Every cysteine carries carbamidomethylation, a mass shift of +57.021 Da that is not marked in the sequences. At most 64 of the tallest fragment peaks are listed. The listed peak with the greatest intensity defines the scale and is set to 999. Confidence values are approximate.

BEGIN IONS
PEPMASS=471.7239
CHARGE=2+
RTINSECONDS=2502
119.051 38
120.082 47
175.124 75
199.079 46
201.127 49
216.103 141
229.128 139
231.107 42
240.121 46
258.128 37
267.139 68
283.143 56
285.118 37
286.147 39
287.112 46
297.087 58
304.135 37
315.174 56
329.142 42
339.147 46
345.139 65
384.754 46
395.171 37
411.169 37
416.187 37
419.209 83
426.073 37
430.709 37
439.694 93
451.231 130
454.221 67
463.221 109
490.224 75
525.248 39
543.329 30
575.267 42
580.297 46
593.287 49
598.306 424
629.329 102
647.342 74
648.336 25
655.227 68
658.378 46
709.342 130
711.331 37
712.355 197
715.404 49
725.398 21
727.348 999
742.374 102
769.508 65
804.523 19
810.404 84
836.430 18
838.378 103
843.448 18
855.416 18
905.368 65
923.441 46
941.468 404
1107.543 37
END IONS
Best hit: SQEFFER (95%)
Mods: none
Calculated mass: 941.4243 Da
Bonds covered: 5 of 6
Fragment ions: 727.348: y(5), 598.306: y(4), 216.103: b(2), 709.342: y(5)-H2O, 451.231: y(3), 838.378: y(6)-NH3, 419.209: y(6)-H2O^2+, 175.124: y(1), 345.139: b(3), 120.082: imm(F), 580.297: y(4)-H2O, 286.147: y(2)-H2O, 855.416: y(6)

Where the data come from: The sample material stems from Arabidopsis thaliana. Protease used: trypsin. Analysis was carried out on TripleTOF 5600.